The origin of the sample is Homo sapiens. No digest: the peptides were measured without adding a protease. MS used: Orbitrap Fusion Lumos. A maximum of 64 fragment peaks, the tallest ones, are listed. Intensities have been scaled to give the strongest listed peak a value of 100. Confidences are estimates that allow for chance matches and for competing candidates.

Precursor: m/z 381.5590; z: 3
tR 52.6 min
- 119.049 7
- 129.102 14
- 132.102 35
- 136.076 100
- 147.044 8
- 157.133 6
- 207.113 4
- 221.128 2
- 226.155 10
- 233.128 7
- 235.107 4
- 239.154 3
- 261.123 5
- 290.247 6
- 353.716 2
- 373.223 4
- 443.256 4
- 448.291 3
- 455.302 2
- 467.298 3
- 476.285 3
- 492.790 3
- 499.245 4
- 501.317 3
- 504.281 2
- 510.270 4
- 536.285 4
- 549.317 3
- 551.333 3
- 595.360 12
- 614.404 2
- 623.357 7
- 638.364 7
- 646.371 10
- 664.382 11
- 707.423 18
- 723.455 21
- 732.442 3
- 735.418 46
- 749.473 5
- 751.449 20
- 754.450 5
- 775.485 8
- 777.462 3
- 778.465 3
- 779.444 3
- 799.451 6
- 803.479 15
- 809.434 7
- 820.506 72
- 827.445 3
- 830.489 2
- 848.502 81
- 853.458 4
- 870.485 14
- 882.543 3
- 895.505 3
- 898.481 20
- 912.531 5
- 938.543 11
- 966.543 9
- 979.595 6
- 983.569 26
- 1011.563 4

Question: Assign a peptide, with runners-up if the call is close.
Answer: YPKFKYALL (prob. 99%)

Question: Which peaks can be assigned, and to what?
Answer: 132.102 (y(1)), 754.450 (y(6)), 882.543 (y(7)), 979.595 (y(8)), 261.123 (b(2)), 536.285 (b(4)), 664.382 (b(5)), 827.445 (b(6)), 898.481 (b(7)), 1011.563 (b(8)), 646.371 (b(5)-H2O), 809.434 (b(6)-H2O), 233.128 (a(2)), 799.451 (a(6)), 870.485 (a(7)), 983.569 (a(8)), 373.223 (int PKF), 476.285 (int KYAL), 501.317 (int PKFK), 510.270 (int FKYA), 735.418 (int PKFKYA), 136.076 (imm Y)

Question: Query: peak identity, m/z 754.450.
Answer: The ion at m/z 754.450 is y(6), corresponding to the last 6 residues (FKYALL), charge 1+.

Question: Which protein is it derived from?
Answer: Signal peptidase complex catalytic subunit SEC11C (SEC11C, Q9BY50), residues 171 to 179.